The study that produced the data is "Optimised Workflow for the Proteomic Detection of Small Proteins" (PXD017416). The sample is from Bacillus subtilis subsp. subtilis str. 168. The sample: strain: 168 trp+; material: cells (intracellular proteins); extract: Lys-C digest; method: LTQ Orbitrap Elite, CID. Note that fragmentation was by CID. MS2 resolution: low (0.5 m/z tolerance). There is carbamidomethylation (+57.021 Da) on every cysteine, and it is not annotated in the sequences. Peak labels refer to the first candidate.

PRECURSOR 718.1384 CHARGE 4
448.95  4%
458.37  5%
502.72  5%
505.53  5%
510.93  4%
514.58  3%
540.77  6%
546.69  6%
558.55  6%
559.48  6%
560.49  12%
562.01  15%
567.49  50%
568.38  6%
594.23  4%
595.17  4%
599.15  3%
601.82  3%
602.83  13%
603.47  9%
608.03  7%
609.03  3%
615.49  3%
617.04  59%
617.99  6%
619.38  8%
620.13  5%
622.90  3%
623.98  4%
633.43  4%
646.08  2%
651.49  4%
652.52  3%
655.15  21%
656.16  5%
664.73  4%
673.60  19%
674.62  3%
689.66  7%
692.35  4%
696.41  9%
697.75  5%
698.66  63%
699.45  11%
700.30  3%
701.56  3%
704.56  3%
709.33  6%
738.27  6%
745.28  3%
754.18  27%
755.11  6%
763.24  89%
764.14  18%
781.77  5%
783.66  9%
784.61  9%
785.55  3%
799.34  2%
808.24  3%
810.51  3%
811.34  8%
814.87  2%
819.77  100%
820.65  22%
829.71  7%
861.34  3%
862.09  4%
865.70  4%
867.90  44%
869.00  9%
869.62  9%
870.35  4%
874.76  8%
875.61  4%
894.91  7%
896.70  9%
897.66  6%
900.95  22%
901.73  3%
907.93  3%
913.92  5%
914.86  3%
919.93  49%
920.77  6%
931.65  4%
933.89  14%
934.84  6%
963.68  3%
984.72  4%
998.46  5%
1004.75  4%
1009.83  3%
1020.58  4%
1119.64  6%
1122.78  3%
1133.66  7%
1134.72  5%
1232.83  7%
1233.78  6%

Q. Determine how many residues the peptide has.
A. Number of residues: 26.

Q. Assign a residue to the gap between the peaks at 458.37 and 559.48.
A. Observed 101.11, residue mass 101.05, matched to threonine (T).

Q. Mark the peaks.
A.
- 819.77: y15 2+
- 763.24: y14 2+
- 698.66: y13 2+
- 617.04: b11 2+
- 567.49: b10 2+
- 919.93: y25 3+
- 867.90: y23 3+
- 754.18: y14-H2O 2+
- 655.15: y12 2+
- 673.60: b12 2+
- 562.01: y10 2+
- 933.89: y17 2+
- 896.70: y8
- 696.41: y6
- 1133.66: b10
- 897.66: y8 M+1
- 559.48: y5
- 458.37: y4
- 1134.72: b10 M+1
- 1122.78: y10

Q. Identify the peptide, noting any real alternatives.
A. IGVNSRTFEEVLESADIITVHTPLTK (confidence 99%)

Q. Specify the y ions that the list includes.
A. y4, y5, y6, y8, y10, y12, y13, y14, y15, y17, y23 and y25.